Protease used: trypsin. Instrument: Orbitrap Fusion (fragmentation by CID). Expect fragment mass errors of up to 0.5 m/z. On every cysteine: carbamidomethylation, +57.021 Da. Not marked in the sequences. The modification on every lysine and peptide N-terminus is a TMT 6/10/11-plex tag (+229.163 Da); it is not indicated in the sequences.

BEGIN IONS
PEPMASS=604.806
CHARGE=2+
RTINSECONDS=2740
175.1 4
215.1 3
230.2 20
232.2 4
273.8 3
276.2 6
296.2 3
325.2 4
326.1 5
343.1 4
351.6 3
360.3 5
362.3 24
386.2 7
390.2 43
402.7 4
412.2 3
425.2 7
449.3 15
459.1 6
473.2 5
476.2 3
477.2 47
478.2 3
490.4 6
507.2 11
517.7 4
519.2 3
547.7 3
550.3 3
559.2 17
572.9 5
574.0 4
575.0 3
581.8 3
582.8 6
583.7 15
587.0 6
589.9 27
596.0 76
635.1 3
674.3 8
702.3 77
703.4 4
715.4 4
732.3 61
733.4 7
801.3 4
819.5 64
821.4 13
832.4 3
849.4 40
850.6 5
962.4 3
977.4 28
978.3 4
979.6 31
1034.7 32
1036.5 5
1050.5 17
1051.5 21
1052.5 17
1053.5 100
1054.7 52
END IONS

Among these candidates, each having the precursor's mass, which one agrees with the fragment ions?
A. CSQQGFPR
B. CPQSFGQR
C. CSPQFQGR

C, that is, CSPQFQGR. Matches (b and y ions) = 8 for A, 8 for B and 14 for C.

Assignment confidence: 99%
Fragment annotation: y_1 175.1; y_2 232.2; y_3 360.3; y_4 507.2; y_6 732.3; y_7 819.5; b_1 390.2; b_2 477.2; b_4 702.3; b_5 849.4; b_6 977.4; b_7 1034.7; y_2-NH3 215.1; y_3-NH3 343.1; y_6-NH3 715.4; y_7-H2O 801.3; b_2-H2O 459.1; b_5-NH3 832.4; a_1 362.3; a_2 449.3; a_4 674.3; a_5 821.4; precursor-H2O++ 596.0; b_2 13C 478.2; b_4 13C 703.4; y_6 13C 733.4; b_6 13C 978.3